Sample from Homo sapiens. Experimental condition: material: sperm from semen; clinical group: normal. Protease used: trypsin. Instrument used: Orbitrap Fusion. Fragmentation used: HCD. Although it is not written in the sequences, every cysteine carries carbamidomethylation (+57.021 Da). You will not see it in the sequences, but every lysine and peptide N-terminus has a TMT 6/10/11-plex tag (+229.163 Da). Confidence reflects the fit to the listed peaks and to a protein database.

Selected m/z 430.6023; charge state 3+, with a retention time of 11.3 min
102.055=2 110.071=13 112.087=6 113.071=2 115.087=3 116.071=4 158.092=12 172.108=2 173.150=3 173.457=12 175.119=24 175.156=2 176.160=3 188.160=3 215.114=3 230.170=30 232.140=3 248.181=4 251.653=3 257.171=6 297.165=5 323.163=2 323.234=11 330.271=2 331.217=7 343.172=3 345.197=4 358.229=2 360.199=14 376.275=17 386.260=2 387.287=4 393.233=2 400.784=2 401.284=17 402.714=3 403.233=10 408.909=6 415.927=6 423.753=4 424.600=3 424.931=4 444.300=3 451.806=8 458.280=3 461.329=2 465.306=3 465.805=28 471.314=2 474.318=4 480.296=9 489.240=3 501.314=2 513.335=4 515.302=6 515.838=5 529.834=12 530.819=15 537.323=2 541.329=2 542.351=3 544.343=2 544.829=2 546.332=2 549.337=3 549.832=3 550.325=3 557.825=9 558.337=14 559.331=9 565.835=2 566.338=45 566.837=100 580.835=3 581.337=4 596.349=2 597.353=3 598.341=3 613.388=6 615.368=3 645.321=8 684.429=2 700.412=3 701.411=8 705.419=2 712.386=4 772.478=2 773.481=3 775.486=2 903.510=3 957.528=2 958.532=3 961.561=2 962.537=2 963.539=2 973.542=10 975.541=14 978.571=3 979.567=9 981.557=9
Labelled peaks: 175.12 -> y1; 232.14 -> y2; 360.20 -> y3; 489.24 -> y4; 423.75 -> y5++; 480.30 -> y6++; 331.22 -> b1; 444.30 -> b2; 401.28 -> b3++; 465.81 -> b4++; 529.83 -> b5++; 158.09 -> y1-NH3; 215.11 -> y2-NH3; 343.17 -> y3-NH3; 549.34 -> b6-H2O++; 549.83 -> b6-NH3++; 424.60 -> precursor-H2O+++; 424.93 -> precursor-NH3+++; 597.35 -> KEQ-H2O internal; 615.37 -> KEQ internal; 102.06 -> immonium E; 112.09 -> immonium R-NH3; 230.17 -> whole tag
Peptide matches:
#1 TLKEQGR | near certain, 99%
Modifications: only the fixed ones
Calculated monoisotopic mass: 1288.7869 Da
Error: -1.4 ppm
Explained intensity: 28%
Backbone bonds with an ion: 6 of 6
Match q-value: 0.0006
Protein: Isoleucine--tRNA ligase, cytoplasmic (IARS1, P41252)
Neutral mass: 1288.785 Da
Order taken from the database: none